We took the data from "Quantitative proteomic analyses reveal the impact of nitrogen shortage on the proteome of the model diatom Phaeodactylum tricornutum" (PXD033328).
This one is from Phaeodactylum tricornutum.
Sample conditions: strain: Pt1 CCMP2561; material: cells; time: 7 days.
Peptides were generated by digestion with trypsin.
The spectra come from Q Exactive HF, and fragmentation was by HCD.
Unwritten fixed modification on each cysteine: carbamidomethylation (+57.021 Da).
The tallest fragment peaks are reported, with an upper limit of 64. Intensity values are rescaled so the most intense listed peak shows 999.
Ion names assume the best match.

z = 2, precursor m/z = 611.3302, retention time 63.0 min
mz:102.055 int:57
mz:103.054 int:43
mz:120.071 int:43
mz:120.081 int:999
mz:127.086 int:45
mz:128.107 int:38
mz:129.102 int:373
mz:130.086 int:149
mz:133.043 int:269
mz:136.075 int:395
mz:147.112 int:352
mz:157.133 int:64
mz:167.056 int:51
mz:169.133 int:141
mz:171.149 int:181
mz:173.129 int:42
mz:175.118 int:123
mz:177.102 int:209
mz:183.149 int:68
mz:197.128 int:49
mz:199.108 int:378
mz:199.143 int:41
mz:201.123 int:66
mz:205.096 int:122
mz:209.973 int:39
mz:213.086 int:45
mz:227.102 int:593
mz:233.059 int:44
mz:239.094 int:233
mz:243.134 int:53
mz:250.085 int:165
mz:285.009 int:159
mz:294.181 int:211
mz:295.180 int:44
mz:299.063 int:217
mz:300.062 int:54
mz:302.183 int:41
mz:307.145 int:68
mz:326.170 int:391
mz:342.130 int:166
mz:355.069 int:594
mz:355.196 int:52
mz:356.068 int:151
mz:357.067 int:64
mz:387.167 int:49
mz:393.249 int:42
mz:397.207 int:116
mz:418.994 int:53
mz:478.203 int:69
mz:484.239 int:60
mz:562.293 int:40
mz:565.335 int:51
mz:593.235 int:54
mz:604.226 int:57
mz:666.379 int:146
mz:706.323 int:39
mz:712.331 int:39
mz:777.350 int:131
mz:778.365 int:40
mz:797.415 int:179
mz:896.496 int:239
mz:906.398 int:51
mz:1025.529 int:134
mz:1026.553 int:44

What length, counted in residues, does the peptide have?
Residues: 11.

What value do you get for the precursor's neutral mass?
1220.646 Da; that is (m/z − 1.00728) times 2.

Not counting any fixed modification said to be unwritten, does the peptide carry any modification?
No, there is none to report.

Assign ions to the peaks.
147.112 → y1 +K
294.181 → y2 +F
393.249 → y3 +V
565.335 → y5 +AT
666.379 → y6 +T
797.415 → y7 +M
896.496 → y8 +V
1025.529 → y9 +E
197.128 → b2 +VP
326.170 → b3 +E
129.102 → y1-H2O
130.086 → y1-NH3
169.133 → a2
102.055 → Imm-E
120.081 → Imm-F

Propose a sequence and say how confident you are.
VPEVMTATVFK
Match confidence: high
Likely co-fragmented peptide: GFLEALDGNCK (2+, m/z 612.29): b2 205.096, y2 307.145, y4 478.203, y5 593.235, y7 777.350, y8 906.398